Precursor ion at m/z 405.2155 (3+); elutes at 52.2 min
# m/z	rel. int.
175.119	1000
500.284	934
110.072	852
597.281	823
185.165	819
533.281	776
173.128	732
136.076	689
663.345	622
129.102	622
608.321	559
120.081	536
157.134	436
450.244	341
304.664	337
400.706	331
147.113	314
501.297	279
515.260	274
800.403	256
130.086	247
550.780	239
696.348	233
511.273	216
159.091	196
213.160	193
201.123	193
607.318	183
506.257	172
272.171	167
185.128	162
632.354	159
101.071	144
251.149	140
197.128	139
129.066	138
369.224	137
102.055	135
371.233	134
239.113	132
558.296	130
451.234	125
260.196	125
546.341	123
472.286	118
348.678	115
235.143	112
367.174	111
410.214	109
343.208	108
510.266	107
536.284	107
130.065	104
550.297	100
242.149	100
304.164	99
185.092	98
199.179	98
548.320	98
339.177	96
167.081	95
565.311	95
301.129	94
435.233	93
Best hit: LAGATHYPLDR
Reliability: 99%
Modified residues: none
Elemental formula: C54H84N16O16
Mass error: -0.4 ppm
Matched intensity: 46%
Backbone bonds with an ion: 8 of 10
From protein: Beta-1,3-galactosyltransferase 4 (B3galt4, Q9Z0F0)
Order not shown by the fragments: P8-D10
Ion assignments:
m/z 101.071: AG-CO internal
m/z 110.072: immonium H
m/z 129.066: AG internal
m/z 136.076: immonium Y
m/z 157.134: a2
m/z 175.119: y1
m/z 185.128: b2
m/z 239.113: TH internal
m/z 242.149: b3
m/z 301.129: HY internal
m/z 348.678: b7-H2O(2+)
m/z 367.174: GATH internal
m/z 400.706: y6(2+)
m/z 451.234: y7(2+)
m/z 500.284: y4
m/z 506.257: y9-H2O(2+)
m/z 515.260: y9(2+)
m/z 533.281: b6-H2O
m/z 550.780: y10(2+)
m/z 607.318: parent(2+)
m/z 663.345: y5
m/z 696.348: b7-H2O
m/z 800.403: y6

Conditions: Sample source (organism): Mus musculus. Recorded for this sample: genotype: wild type; material: intestine; extract: integral membrane fraction (carbonate-extracted); time: adult. Protease for the digest: trypsin.